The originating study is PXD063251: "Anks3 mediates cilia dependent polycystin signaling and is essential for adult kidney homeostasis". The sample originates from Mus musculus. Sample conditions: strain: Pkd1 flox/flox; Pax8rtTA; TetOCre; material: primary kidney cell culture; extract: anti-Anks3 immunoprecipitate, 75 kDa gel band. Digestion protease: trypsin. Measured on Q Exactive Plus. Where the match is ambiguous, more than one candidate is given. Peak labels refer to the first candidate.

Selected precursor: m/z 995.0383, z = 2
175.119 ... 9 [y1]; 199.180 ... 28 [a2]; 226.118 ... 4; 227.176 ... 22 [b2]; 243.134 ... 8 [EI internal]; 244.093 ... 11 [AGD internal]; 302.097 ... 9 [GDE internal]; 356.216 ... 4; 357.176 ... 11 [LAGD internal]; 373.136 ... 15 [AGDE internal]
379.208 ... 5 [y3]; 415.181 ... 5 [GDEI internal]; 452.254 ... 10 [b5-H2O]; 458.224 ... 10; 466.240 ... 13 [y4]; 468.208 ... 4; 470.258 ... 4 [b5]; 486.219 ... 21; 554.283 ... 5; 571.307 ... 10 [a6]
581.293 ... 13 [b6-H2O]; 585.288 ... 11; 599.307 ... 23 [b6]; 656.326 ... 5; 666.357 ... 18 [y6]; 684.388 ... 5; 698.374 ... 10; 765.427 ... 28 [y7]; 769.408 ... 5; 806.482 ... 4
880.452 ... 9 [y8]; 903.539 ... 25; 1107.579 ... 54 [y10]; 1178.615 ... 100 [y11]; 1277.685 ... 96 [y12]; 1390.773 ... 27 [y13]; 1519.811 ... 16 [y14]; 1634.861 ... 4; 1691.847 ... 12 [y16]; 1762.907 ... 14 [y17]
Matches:
  LLAGDEIVAINDVSLSGFR: very high, 99%
Mods: none; Precursor mass error: +2.1 ppm; Matched intensity: 83%; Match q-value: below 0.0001; Source protein: Protein Shroom2 (Shroom2, A2ALU4); Position in protein: 68-86; Order not fixed by the main ion series: G4-D5, I10-N11, S14-L15, G17-F18